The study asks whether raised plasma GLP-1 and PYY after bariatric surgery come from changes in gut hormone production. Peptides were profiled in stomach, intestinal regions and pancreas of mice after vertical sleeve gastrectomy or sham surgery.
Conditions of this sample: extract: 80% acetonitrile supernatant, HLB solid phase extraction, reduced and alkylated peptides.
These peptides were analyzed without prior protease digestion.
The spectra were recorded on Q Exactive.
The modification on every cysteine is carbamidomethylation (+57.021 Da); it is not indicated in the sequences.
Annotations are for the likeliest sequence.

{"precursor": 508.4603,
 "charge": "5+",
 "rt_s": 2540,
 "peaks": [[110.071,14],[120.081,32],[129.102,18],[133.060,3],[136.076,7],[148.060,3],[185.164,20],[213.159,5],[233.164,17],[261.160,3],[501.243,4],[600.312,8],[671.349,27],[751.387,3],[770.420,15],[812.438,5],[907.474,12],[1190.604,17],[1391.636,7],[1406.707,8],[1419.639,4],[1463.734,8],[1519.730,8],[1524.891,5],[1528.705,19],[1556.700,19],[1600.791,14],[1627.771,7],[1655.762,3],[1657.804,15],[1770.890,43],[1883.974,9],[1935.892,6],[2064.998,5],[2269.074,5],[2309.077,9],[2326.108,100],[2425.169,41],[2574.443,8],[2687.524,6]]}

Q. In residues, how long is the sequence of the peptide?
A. Peptide length = 21 residues.

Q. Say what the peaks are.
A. [(110.071, "immonium H"), (120.081, "immonium F"), (136.076, "immonium Y"), (185.164, "a2"), (213.159, "b2"), (501.243, "y3"), (600.312, "y4"), (671.349, "y5"), (770.420, "y6"), (907.474, "y7"), (1190.604, "y9"), (1519.730, "y12"), (2064.998, "y16"), (2269.074, "y18"), (2309.077, "y19-NH3"), (2326.108, "y19"), (2425.169, "y20")]

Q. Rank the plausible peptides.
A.
1. IVGGFKCEKNSQPWHVAVYRY	99%

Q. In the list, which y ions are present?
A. y3, y4, y5, y6, y7, y9, y12, y16, y18, y19 and y20.

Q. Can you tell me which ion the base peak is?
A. m/z 2326.108 is y19: the last 19 residues (GGFKCEKNSQPWHVAVYRY), charge 1+.

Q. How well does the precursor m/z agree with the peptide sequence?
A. Referenced to the computed m/z of 508.4600, the error is +0.5 ppm.

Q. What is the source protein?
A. Kallikrein 1-related peptidase b1 (Klk1b1, P00755), residues 25 to 45 (other genes whose proteins hold it: 3).